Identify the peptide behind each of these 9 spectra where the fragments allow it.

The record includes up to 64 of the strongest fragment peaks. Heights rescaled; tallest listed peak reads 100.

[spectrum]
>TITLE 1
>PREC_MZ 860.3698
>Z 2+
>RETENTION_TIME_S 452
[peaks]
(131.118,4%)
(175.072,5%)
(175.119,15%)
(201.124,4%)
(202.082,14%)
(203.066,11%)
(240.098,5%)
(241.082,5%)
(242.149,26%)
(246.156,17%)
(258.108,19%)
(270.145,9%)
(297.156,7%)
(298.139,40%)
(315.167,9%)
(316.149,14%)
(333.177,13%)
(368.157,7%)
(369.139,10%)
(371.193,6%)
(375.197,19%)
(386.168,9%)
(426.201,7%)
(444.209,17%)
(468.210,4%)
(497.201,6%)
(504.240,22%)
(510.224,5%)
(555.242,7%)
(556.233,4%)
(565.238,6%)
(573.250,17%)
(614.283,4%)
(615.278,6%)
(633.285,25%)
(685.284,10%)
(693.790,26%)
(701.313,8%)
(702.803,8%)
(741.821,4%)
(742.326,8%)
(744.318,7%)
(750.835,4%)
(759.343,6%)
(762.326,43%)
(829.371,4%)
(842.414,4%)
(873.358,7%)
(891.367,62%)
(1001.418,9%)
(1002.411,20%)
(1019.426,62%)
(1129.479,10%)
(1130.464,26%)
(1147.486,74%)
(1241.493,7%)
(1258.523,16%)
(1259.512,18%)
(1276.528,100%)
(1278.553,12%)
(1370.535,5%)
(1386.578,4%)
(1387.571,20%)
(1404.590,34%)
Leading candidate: N[Deamidated]SLQEQQEEEEEAR (prob. 99%)
Modified residues: deamidation on N1; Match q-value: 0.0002; Order not fixed by the main ion series: N1-S2
Labelled peaks: y1 = 175.119, y2 = 246.156, y3 = 375.197, y4 = 504.240, y5 = 633.285, y6 = 762.326, y7 = 891.367, y8 = 1019.426, y9 = 1147.486, y10 = 1276.528, y11 = 1404.590, y11 2+ = 702.803, y12 2+ = 759.343, b2 = 203.066, b3 = 316.149, b4 = 444.209, b5 = 573.250, b6 = 701.313, b7 = 829.371, y5-H2O = 615.278, y6-H2O = 744.318, y7-H2O = 873.358, y8-H2O = 1001.418, y8-NH3 = 1002.411, y9-H2O = 1129.479, y9-NH3 = 1130.464, y9-H2O 2+ = 565.238, y10-H2O = 1258.523, y10-NH3 = 1259.512, y11-H2O = 1386.578, y11-NH3 = 1387.571, y11-H2O 2+ = 693.790, y12-NH3 2+ = 750.835, b3-H2O = 298.139, b4-H2O = 426.201, b5-H2O = 555.242, a2 = 175.072, SL internal = 201.124, QE-H2O internal = 240.098, LQ internal = 242.149, QE internal = 258.108, QEQ-H2O internal = 368.157, LQE internal = 371.193, QEQ internal = 386.168

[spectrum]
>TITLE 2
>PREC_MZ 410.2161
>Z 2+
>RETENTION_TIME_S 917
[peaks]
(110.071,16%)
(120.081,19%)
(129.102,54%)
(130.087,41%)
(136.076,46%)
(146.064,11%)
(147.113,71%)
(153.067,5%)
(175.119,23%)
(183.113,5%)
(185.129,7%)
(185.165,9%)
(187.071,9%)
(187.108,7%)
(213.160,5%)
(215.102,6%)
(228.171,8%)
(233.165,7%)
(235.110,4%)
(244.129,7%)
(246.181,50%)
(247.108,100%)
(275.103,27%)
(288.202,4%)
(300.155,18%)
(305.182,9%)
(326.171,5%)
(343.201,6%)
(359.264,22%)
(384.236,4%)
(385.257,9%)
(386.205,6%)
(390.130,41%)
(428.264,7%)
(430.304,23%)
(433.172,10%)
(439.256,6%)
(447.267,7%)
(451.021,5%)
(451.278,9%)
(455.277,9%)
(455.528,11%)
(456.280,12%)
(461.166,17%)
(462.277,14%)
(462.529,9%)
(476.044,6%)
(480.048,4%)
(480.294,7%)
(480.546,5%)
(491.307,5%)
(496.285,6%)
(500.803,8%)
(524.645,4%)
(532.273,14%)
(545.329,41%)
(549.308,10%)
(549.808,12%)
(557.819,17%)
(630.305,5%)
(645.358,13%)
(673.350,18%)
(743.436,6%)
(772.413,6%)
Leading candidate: [Glu->pyro-Glu]-EYDALVK (prob. 75%)
Labelled peaks: y1 = 147.113, y2 = 246.181, y3 = 359.264, y4 = 430.304, y5 = 545.329, b2 = 275.103, b3 = 390.130, b4 = 461.166, y1-H2O = 129.102, y1-NH3 = 130.087, y2-H2O = 228.171, a2 = 247.108, a4 = 433.172, AL internal = 185.129, LV-CO internal = 185.165, DA internal = 187.071, LV internal = 213.160, DAL internal = 300.155, imm. Y = 136.076

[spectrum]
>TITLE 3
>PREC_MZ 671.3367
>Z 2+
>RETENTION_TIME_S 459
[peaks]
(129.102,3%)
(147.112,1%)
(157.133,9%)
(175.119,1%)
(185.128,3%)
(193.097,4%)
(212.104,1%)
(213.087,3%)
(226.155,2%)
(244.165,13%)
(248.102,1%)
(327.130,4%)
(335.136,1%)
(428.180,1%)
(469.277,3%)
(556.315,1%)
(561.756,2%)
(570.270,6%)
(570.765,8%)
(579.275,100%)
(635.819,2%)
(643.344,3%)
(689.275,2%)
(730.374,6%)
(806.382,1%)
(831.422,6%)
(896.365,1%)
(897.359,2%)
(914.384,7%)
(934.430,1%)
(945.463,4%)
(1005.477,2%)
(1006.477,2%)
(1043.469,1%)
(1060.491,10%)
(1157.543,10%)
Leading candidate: ALPN[Deamidated]NTSSSPQPK (prob. 95%)
Modified residues: deamidation on N4; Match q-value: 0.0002; Order not fixed by the main ion series: P10-Q11
Labelled peaks: y1 = 147.112, y2 = 244.165, y4 = 469.277, y6 = 643.344, y7 = 730.374, y8 = 831.422, y9 = 945.463, y10 = 1060.491, y11 = 1157.543, y11 2+ = 579.275, y12 2+ = 635.819, b2 = 185.128, y1-H2O = 129.102, y2-H2O = 226.155, y10-NH3 = 1043.469, y11-H2O 2+ = 570.270, y11-NH3 2+ = 570.765, a2 = 157.133, PN[Deamidated] internal = 213.087, PN[Deamidated]N internal = 327.130, PN[Deamidated]NT internal = 428.180

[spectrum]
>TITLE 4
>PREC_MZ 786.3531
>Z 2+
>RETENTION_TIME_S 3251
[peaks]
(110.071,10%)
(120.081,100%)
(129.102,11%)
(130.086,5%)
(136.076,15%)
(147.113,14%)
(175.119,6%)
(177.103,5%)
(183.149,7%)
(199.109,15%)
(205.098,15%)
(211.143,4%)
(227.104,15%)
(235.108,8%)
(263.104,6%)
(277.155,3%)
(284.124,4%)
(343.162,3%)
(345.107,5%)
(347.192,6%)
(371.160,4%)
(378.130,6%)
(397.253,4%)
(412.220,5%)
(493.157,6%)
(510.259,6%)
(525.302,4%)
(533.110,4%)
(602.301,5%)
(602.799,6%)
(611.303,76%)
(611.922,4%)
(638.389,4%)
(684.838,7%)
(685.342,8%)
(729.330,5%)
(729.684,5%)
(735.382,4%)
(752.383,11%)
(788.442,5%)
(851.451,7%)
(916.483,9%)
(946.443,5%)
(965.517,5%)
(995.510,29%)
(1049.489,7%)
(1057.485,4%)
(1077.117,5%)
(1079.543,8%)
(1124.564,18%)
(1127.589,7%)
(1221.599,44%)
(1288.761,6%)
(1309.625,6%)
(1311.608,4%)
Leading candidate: FDDDYDYLQHLK (prob. 85%)
Modified residues: none; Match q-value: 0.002; Order not fixed by the main ion series: F1-D2, D6-Y7, L8-Q9, H10-L11
Labelled peaks: y1 = 147.113, y3 = 397.253, y5 = 638.389, y7 = 916.483, y8 = 1079.543, y10 = 1309.625, b2 = 263.104, b3 = 378.130, b4 = 493.157, y1-H2O = 129.102, y1-NH3 = 130.086, a2 = 235.108, imm. H = 110.071, imm. F = 120.081, imm. Y = 136.076

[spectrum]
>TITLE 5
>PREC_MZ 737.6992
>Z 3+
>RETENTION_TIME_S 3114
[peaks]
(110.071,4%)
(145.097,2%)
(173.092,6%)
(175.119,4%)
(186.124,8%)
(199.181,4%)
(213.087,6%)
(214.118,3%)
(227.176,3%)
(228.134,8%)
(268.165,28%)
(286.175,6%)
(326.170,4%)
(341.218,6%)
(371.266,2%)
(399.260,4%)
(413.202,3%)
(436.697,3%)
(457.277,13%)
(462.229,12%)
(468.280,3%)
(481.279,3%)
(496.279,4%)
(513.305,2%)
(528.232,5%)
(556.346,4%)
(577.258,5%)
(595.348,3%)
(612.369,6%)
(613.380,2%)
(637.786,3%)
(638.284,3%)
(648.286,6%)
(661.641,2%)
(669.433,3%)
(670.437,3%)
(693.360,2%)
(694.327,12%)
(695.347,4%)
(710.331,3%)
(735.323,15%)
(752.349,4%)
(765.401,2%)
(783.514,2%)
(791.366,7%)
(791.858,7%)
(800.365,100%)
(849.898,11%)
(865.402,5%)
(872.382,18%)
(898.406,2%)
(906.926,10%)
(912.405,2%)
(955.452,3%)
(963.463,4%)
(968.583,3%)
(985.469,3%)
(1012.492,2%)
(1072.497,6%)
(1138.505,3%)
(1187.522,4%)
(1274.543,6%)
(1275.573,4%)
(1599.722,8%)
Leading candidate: ATLLNVPDLSDSIHSAN[Deamidated]ASER (prob. 99%)
Modified residues: deamidation on N17; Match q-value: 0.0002; Order not fixed by the main ion series: A1-T2, P7-D8, A18-E20
Labelled peaks: y1 = 175.119, y4 = 462.229, y5 = 577.258, y6 = 648.286, y7 = 735.323, y8 = 872.382, y8 2+ = 436.697, y9 = 985.469, y10 = 1072.497, y11 = 1187.522, y12 = 1274.543, y12 2+ = 637.786, y13 2+ = 694.327, y15 = 1599.722, y15 2+ = 800.365, y16 2+ = 849.898, y17 2+ = 906.926, y18 2+ = 963.463, b2 = 173.092, b3 = 286.175, b4 = 399.260, b5 = 513.305, b6 = 612.369, y10-NH3 2+ = 528.232, y15-H2O 2+ = 791.366, y15-NH3 2+ = 791.858, y17-NH3 2+ = 898.406, b3-H2O = 268.165, b5-NH3 = 496.279, b6-NH3 = 595.348, a2 = 145.097, a4 = 371.266, NV-CO internal = 186.124, LL-CO internal = 199.181, PD internal = 213.087, NV internal = 214.118, LL internal = 227.176, LN internal = 228.134, PDL internal = 326.170, LLN internal = 341.218, PDLS internal = 413.202, imm. H = 110.071, y12 2+ isotope = 638.284

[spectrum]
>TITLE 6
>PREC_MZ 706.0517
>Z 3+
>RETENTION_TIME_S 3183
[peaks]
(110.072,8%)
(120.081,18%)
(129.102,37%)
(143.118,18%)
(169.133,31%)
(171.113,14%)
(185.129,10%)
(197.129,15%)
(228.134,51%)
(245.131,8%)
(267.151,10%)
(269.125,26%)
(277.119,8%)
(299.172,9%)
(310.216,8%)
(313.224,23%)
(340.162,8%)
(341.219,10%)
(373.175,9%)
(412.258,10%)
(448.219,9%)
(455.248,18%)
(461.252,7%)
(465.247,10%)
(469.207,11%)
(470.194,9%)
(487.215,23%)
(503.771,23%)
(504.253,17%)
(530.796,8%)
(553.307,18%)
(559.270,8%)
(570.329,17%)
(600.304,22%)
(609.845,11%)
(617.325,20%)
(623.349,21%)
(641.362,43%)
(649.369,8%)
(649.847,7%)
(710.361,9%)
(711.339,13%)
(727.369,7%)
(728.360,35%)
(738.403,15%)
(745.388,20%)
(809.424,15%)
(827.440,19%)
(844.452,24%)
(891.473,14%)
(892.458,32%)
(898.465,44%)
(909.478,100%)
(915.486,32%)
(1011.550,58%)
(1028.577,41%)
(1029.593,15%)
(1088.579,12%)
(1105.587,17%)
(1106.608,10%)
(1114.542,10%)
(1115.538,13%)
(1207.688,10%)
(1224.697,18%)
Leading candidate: no confident match

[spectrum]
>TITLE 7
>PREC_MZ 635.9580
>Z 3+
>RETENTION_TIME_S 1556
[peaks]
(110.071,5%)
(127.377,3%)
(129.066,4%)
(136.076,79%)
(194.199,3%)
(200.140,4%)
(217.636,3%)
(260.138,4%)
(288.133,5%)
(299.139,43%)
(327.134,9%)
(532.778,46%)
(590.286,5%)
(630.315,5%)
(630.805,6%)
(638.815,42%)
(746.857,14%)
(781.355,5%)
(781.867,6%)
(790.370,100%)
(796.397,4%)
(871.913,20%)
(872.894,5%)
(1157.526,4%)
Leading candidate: YYSSEPN[Deamidated]NLREEFTR (prob. 85%)
Modified residues: deamidation on N7; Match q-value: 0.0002; Order not fixed by the main ion series: S4-E5, N8-R15
Labelled peaks: y8 2+ = 532.778, y9 2+ = 590.286, y10 2+ = 638.815, y12 2+ = 746.857, y13 2+ = 790.370, y14 2+ = 871.913, b2 = 327.134, y10-NH3 2+ = 630.315, y13-H2O 2+ = 781.355, y13-NH3 2+ = 781.867, a2 = 299.139, imm. Y = 136.076

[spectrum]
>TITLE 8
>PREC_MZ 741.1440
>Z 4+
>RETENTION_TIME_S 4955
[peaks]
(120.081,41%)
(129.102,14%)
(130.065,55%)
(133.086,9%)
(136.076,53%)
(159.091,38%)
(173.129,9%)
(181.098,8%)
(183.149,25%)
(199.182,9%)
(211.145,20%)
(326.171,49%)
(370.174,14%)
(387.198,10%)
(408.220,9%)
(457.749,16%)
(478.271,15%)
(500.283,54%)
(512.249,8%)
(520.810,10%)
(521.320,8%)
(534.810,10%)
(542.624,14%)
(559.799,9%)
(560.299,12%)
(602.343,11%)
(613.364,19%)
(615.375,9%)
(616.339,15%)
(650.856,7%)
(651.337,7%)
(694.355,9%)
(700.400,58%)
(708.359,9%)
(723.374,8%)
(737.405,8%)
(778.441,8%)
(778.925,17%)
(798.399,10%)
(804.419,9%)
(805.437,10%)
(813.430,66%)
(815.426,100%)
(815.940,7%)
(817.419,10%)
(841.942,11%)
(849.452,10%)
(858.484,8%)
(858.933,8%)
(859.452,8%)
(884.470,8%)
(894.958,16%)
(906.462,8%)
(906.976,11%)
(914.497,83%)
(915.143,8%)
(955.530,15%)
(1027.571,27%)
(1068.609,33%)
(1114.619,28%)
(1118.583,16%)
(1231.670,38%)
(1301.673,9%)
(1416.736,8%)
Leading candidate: IPTAKPELFAYPLDWSIVDSILM[Carbamidomethyl]ER (prob. 25%); alternatively IPTAKPELFAYPLDWSIVDSILME[Carbamidomethyl]R (prob. 10%)
Same sequence; the site is what is uncertain.
Labelled peaks, assuming the first: y6 = 805.437, y13 2+ = 817.419, b2 = 211.145, b10 = 1068.609, b10 2+ = 534.810, b11 = 1231.670, b11 2+ = 616.339, b14 2+ = 778.925, y11-H2O 2+ = 694.355, b16-H2O 2+ = 906.462, b16-NH3 2+ = 906.976, a2 = 183.149, PLD internal = 326.171, PLDW internal = 512.249, imm. F = 120.081, imm. Y = 136.076, imm. W = 159.091

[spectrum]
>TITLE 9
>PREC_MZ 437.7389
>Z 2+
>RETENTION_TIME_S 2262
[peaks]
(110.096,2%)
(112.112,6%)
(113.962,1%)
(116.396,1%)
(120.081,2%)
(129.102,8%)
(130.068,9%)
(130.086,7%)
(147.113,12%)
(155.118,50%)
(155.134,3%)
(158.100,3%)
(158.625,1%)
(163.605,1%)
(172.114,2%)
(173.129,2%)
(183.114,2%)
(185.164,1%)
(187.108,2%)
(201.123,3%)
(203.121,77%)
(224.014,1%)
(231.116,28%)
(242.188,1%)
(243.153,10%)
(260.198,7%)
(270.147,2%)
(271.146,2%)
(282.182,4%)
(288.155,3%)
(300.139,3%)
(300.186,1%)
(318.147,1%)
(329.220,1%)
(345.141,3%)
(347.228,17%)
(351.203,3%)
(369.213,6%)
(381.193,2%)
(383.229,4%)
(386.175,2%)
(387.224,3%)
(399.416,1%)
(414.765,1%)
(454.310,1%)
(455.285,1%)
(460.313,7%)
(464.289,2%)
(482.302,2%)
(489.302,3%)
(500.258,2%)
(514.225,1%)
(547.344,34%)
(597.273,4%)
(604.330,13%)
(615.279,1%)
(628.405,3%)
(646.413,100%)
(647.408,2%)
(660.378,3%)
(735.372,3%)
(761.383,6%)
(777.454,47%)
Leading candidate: [Delta:H(2)C(2)]-IMDQTLK (prob. 40%)
Labelled peaks: y1 = 147.113, y2 = 260.198, y4 = 489.302, y5 = 604.330, y6 = 735.372, b2 = 271.146, b3 = 386.175, b4 = 514.225, b5 = 615.279, y1-H2O = 129.102, y1-NH3 = 130.086, y2-H2O = 242.188, b5-H2O = 597.273, a1 = 112.112, a2 = 243.153

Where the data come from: Taxon: Homo sapiens. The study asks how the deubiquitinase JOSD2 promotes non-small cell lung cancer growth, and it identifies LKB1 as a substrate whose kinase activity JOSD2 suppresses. Proteolytic enzyme: trypsin. Mass spectrometer: Q Exactive Plus. Fragmentation method: HCD.